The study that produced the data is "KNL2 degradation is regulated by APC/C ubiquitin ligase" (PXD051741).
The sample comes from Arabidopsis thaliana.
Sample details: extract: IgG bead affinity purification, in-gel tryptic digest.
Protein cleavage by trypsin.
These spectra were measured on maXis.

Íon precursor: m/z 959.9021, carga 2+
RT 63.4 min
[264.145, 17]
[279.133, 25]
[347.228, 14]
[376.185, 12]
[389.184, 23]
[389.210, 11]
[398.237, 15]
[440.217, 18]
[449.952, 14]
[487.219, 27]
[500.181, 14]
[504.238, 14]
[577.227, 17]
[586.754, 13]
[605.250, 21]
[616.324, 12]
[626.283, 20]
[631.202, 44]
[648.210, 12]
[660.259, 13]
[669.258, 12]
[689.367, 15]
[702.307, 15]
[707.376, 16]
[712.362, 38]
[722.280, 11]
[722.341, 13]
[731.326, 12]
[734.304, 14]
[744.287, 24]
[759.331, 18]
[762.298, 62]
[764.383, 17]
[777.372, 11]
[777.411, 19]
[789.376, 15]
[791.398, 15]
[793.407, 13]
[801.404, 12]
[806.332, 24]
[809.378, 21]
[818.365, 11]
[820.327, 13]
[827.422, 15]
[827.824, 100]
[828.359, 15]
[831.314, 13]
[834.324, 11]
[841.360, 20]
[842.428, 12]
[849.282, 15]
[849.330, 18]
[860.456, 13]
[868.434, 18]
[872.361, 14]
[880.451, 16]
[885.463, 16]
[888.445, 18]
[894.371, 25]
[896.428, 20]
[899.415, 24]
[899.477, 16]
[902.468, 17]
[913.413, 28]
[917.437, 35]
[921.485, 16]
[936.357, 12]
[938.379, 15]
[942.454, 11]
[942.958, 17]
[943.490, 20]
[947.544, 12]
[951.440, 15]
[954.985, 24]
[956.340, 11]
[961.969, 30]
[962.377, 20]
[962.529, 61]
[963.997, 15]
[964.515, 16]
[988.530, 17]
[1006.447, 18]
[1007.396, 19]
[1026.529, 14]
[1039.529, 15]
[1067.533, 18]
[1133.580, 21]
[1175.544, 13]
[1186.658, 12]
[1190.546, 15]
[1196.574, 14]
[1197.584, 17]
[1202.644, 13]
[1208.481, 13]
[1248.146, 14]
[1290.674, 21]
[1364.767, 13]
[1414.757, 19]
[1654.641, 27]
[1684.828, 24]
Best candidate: EM[Oxidation]EDGALSSAAEEGNFVF
Estimated confidence: very likely, 90%
Elemental formula: C81H119N19O33S
Calculated mass: 1917.7938 Da
Matched intensity: 14%
Neutral mass: 1917.790 Da
Stretches of unproven order: E1-L7, E12-F16, V17-F18
Fragment matches:
631.202: b6-H2O
734.304: a7
744.287: b7-H2O
762.298: b7
831.314: b8-H2O
841.360: y7
849.330: b8
872.361: b9-CH4SO
936.357: b9
1007.396: b10
1654.641: b16